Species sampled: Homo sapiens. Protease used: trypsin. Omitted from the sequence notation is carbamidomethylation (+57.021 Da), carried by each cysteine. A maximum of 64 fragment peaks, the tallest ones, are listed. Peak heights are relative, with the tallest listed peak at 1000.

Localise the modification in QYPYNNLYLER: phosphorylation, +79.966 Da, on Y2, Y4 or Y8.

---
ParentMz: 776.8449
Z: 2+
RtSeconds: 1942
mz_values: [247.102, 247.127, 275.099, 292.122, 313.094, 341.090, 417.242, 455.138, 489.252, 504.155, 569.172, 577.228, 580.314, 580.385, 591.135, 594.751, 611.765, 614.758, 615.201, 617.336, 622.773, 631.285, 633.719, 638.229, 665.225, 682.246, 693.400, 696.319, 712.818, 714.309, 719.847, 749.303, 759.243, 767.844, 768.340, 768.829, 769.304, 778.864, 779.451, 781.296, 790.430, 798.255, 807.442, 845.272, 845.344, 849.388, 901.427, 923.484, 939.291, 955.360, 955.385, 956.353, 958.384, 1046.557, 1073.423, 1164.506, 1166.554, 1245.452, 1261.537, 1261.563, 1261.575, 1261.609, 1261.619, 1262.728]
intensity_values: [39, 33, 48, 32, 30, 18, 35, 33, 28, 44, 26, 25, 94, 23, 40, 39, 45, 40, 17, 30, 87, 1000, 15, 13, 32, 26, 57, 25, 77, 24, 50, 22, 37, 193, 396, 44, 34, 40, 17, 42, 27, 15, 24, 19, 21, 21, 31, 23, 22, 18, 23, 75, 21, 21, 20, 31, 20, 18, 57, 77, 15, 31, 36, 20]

The modified site is Y4, giving QYPY[Phospho]NNLYLER. Ion(s) y9++ at 631.285, y8 at 1164.506 and y9 at 1261.563: match for Y4, no match for Y2. Y4 accounts for y4 at 580.314, y5 at 693.400 and y6 at 807.442, which Y8 cannot do.

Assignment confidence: very strong, 99%
Annotation: 417.242 y3 +LER; 580.314 y4 +Y; 693.400 y5 +L; 807.442 y6 +N; 1164.506 y8 +Y[Phospho]N; 1261.563 y9 +P; 631.285 y9++; 712.818 y10++ +Y; 622.773 y9-NH3++; 275.099 b2-NH3; 955.360 b7-H2O; 956.353 b7-NH3; 767.844 p-H2O++; 768.340 p-NH3++; 313.094 internal PY[Phospho]-CO; 341.090 internal PY[Phospho]; 504.155 internal YPY[Phospho]